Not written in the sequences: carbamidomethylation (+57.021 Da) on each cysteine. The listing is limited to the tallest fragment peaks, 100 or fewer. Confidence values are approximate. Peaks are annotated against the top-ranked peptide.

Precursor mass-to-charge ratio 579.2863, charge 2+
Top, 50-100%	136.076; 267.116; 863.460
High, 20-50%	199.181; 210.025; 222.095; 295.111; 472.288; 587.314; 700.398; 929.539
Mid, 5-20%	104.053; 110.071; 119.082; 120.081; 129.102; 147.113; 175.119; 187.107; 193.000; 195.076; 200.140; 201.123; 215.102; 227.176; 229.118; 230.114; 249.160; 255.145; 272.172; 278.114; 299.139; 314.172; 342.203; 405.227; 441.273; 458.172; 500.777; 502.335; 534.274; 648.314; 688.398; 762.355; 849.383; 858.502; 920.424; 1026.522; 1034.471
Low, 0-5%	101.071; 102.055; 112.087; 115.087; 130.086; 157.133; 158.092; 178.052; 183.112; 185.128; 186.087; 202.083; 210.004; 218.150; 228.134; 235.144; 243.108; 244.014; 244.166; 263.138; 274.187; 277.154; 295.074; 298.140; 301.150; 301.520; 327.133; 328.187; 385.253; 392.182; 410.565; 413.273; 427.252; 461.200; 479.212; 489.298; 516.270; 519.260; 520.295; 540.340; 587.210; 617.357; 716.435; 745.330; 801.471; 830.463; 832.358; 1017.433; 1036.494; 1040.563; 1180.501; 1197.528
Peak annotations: y1 +R (175.119) | y2 +P (272.172) | y3 +I (385.253) | y4 +S (472.288) | y5 +D (587.314) | y6 +I (700.398) | y7 +Y (863.460) | y8 +Y (1026.522) | b2 +MY (295.111) | b3 +Y (458.172) | y1-NH3 (158.092) | y2-NH3 (255.145) | y4-NH3^2+ (228.134) | a2 (267.116) | SI-H2O internal (183.112) | SI internal (201.123) | ID internal (229.118) | YI-CO internal (249.160) | YI internal (277.154) | YY-CO internal (299.139) | YY internal (327.133) | YID internal (392.182) | YIDS internal (479.212) | imm(M) (104.053) | imm(R-NH3) (112.087) | imm(Y) (136.076)
Ranked matches:
* MYYIDSIPR, 0.99
Mods: none
Elemental formula: C53H80N12O15S
Theoretical neutral mass: 1156.5587 Da
Error: -0.5 ppm
Matched intensity: 53%
Bonds covered: 8 of 8
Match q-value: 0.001
Observed mass: 1156.558 Da
Order taken from the database: none

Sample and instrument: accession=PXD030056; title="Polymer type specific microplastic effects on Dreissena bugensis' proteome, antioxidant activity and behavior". Sample source (organism): Dreissena rostriformis bugensis. Sample conditions: material: digestive gland. Enzymatic digestion was performed using trypsin. The spectra were recorded on Q Exactive HF-X.